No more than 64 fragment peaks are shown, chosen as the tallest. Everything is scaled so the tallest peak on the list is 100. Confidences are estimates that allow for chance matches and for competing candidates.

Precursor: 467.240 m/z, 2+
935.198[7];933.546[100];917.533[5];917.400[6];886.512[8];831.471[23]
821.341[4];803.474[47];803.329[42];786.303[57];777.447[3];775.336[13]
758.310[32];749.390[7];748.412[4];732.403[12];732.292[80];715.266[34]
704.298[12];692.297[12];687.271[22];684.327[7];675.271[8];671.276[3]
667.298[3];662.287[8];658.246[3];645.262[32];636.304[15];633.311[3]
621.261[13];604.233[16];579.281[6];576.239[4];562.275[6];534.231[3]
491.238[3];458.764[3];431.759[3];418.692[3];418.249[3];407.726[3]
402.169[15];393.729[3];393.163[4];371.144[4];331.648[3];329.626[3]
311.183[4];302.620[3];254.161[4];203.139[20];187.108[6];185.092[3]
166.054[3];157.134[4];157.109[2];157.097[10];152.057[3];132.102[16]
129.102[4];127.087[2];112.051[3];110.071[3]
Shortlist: {"SPIGPKSTM(+15.99)": "probable, 90%"}
Chemical formula: C39H68N10O14S
Theoretical neutral mass: 932.4637 Da
Explained intensity: 5%
Cleavages seen: 4 of 8
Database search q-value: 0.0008
Protein match: Tensin-3 (TNS3, Q68CZ2)
Location: 901-909
Protein's organism: Homo sapiens
Neutral mass: 932.465 Da
Residues the ladder does not order: S1-P2, P5-T8
Interpreted peaks: a2 at 157.10 | y1 at 166.05 | b2 at 185.09 | y5 at 579.28 | y6 at 636.30 | y7 at 749.39

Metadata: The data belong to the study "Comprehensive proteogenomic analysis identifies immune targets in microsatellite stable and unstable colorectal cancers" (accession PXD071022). The sample comes from Homo sapiens. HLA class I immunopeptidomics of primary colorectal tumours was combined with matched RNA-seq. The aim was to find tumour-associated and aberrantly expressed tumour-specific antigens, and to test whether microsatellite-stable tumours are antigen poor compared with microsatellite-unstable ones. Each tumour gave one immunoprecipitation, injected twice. Take into account that no protease digestion was applied to these peptides. The data come from Orbitrap Ascend.